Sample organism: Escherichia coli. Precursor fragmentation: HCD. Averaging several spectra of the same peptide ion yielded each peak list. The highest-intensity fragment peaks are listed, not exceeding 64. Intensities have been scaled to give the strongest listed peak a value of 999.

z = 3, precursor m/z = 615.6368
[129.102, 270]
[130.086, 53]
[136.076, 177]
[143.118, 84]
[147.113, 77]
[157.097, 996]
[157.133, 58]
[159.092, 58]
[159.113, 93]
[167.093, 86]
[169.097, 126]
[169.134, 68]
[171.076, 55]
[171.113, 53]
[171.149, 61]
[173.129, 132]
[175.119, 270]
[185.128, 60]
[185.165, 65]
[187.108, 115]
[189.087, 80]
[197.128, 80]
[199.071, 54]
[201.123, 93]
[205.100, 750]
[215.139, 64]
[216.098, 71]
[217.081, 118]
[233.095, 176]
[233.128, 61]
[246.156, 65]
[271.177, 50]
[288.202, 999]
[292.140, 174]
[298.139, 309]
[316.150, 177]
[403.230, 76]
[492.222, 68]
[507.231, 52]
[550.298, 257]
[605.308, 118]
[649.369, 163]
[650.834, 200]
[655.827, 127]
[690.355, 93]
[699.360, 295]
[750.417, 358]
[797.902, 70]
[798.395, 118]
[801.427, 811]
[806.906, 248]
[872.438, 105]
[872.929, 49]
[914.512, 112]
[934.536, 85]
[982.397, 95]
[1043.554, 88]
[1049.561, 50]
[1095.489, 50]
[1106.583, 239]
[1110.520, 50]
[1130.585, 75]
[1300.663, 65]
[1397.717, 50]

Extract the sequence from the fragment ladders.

With a charge of 3+, the precursor at m/z 615.6368 amounts to 1843.889 Da as a neutral molecule.

Series: y; read from: C-terminus; start: water plus a proton (19.018):
y1 175.119: +156.101 = R
y2 288.202: +113.083 = L/I
y3 403.230: +115.028 = D
y4 550.298: +147.068 = F
y5 649.369: +99.071 = V
y6 750.417: +101.048 = T
y8 934.536: +184.119 = maybe A + L/I; order not shown
y9 1049.561: +115.025 = D
y10 1106.583: +57.022 = G
y ion 1300.663: +194.080 = maybe G + H; order not shown
y ion 1397.717: +97.054 = P
Gap from the last y ion to MH+: 447.18 = an open gap

b ions read from the N-terminal end; the starting point is a proton (1.007):
b2 233.095: +232.088 = maybe M + T; order not shown
b ion 982.397: +749.302 = an open gap
b ion 1095.489: +113.092 = L/I

The complement of y 1397.717 lies 215.09 from b 233.095: maybe N + T, or Q + S; order not shown
The complement of y 934.536 lies 71.03 from b 982.397: A

Partial sequence: {232.088}{215.09}P{194.080}GDALTVFDLR. I and L are not distinguished.

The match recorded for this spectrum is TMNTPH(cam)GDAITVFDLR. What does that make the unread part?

Gap 232.088 -> TM (232.088)
Gap 215.09 -> NT (215.091)
Gap 194.080 -> H(cam) (194.080)
Whole peptide: calculated 1843.889 Da, measured 1843.889.

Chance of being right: 0.98
Peaks accounted for: [(175.119, "y(1)+"), (288.202, "y(2)+"), (403.230, "y(3)+"), (550.298, "y(4)+"), (649.369, "y(5)+"), (750.417, "y(6)+"), (934.536, "y(8)+"), (1049.561, "y(9)+"), (1106.583, "y(10)+"), (1300.663, "y(11)+"), (650.834, "y(11)++"), (1397.717, "y(12)+"), (699.360, "y(12)++"), (806.906, "y(14)++"), (233.095, "b(2)+"), (982.397, "b(9)+"), (1095.489, "b(10)+"), (271.177, "y(2)-NH3+"), (690.355, "y(12)-H2O++"), (797.902, "y(14)-H2O++"), (798.395, "y(14)-NH3++"), (205.100, "a(2)+"), (157.133, "internal AI-CO"), (173.129, "internal TV-CO"), (185.128, "internal AI"), (197.128, "internal IT-H2O"), (201.123, "internal TV"), (215.139, "internal IT"), (216.098, "internal NT"), (292.140, "internal PH(cam)"), (507.231, "internal NTPH(cam)")]